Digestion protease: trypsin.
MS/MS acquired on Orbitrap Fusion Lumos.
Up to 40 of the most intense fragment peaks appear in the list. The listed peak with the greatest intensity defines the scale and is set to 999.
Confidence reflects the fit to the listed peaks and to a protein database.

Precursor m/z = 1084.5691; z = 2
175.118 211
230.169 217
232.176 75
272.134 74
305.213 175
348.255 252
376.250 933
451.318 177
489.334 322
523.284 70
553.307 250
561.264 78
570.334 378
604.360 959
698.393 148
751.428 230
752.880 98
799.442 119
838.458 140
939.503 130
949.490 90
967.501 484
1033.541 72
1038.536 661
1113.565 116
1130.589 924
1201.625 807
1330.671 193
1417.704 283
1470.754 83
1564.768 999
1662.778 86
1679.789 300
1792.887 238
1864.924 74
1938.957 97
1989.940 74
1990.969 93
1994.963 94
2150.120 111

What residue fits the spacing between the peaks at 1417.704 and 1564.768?
Here the gap is 147.064, a match for phenylalanine (F) with its residue mass of 147.068.

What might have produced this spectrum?
#1 [+304.2071]-ALDFSEAPSFTQPLANR	99%

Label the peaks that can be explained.
y1 = 175.118, y5 = 570.334, y6 = 698.393, y7 = 799.442, y9 = 1033.541, y10 = 1130.589, y11 = 1201.625, y12 = 1330.671, y13 = 1417.704, y14 = 1564.768, y15 = 1679.789, y16 = 1792.887, b1 = 376.250, b2 = 489.334, b3 = 604.360, b4 = 751.428, b5 = 838.458, b6 = 967.501, b7 = 1038.536, b11 = 1470.754, y2-NH3 = 272.134, y5-NH3 = 553.307, y10-NH3 = 1113.565, y15-NH3 = 1662.778, b6-H2O = 949.490, a1 = 348.255, a6 = 939.503, internal PSFTQ = 561.264, whole tag = 305.213

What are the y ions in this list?
y1, y5, y6, y7, y9, y10, y11, y12, y13, y14, y15 and y16.

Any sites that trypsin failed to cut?
No site was missed.

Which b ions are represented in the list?
b1, b2, b3, b4, b5, b6, b7 and b11.

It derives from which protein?
Myosin-binding protein C, cardiac-type (Mybpc3, O70468), residues 1170 to 1186.